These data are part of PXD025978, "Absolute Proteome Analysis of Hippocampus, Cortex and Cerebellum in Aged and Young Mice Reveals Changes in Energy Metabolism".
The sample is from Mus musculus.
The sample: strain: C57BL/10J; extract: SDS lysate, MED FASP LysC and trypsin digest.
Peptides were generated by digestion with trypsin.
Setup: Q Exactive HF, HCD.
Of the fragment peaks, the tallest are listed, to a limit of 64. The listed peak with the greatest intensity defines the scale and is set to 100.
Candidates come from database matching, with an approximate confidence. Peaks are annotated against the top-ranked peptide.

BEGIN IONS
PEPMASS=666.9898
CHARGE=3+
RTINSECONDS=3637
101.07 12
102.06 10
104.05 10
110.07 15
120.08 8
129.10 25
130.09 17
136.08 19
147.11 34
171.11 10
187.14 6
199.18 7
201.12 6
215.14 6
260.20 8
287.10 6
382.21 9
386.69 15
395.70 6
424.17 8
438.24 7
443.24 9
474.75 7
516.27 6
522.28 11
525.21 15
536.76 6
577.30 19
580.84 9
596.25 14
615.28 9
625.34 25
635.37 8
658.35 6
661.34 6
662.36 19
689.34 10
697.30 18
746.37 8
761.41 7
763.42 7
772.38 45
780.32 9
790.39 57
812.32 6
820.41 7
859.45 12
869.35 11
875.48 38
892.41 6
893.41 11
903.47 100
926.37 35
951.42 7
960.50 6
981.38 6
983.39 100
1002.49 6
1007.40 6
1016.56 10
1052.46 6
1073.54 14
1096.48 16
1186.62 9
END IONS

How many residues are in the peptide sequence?
Residue count: 21.

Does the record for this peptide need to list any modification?
No modification to report.

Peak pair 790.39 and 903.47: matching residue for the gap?
Gap 113.08: leucine or isoleucine (L/I), residue mass 113.08.

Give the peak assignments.
147.11,y1
424.17,y4
525.21,y5
596.25,y6
697.30,y7
812.32,y8
869.35,y9
926.37,y10
983.39,y11
1096.48,y12
689.34,b7
790.39,b8
395.70,b8^2
903.47,b9
1016.56,b10
129.10,y1-18
130.09,y1-17
201.12,y2-17
772.38,b8-18
386.69,b8-18^2
443.24,b9-18^2
875.48,a9
171.11,internal IG
187.14,internal IT-28
215.14,internal IT
287.10,internal GGGD

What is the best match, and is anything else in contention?
ATSRGCITIIGGGDTATCCAK [secure, 99%]